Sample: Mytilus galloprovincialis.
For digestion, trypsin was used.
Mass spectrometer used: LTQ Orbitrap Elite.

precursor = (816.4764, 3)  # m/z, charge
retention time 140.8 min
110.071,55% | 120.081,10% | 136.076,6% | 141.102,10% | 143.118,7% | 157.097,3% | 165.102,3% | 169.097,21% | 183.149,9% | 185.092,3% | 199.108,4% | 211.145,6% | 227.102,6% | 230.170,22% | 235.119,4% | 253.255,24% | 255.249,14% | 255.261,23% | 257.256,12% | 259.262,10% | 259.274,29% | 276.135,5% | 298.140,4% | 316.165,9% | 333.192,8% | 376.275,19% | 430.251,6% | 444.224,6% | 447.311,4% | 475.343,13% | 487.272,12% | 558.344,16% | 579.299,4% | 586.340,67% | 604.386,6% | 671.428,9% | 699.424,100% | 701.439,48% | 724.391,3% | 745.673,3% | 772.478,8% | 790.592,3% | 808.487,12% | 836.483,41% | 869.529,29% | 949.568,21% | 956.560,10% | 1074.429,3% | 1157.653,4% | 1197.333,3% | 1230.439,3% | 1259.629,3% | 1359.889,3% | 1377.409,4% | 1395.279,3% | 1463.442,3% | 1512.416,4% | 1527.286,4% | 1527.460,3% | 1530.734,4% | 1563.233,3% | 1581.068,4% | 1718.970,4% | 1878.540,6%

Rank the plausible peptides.
[TMT6plex]-AEGVIHLPAFQVSPAPEVK[TMT6plex]
Probability: 0.99

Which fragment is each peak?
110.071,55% [H immonium] | 120.081,10% [F immonium] | 136.076,6% [none] | 141.102,10% [int PA-CO] | 143.118,7% [none] | 157.097,3% [int GV] | 165.102,3% [none] | 169.097,21% [int PA] | 183.149,9% [int LP-CO] | 185.092,3% [int SP] | 199.108,4% [int PE-CO] | 211.145,6% [int LP] | 227.102,6% [int PE] | 230.170,22% [intact tag] | 235.119,4% [none] | 253.255,24% [none] | 255.249,14% [none] | 255.261,23% [none] | 257.256,12% [none] | 259.262,10% [none] | 259.274,29% [none] | 276.135,5% [int FQ] | 298.140,4% [int APE] | 316.165,9% [int PAF] | 333.192,8% [none] | 376.275,19% [y1] | 430.251,6% [b2] | 444.224,6% [int PAFQ] | 447.311,4% [none] | 475.343,13% [y2] | 487.272,12% [b3] | 558.344,16% [a4] | 579.299,4% [none] | 586.340,67% [b4] | 604.386,6% [y3] | 671.428,9% [a5] | 699.424,100% [b5] | 701.439,48% [y4] | 724.391,3% [none] | 745.673,3% [none] | 772.478,8% [y5] | 790.592,3% [none] | 808.487,12% [a6] | 836.483,41% [b6] | 869.529,29% [y6] | 949.568,21% [b7] | 956.560,10% [y7] | 1074.429,3% [none] | 1157.653,4% [none] | 1197.333,3% [none] | 1230.439,3% [none] | 1259.629,3% [none] | 1359.889,3% [none] | 1377.409,4% [none] | 1395.279,3% [none] | 1463.442,3% [none] | 1512.416,4% [none] | 1527.286,4% [none] | 1527.460,3% [none] | 1530.734,4% [none] | 1563.233,3% [none] | 1581.068,4% [none] | 1718.970,4% [none] | 1878.540,6% [none]

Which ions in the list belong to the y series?
y1, y2, y3, y4, y5, y6 and y7.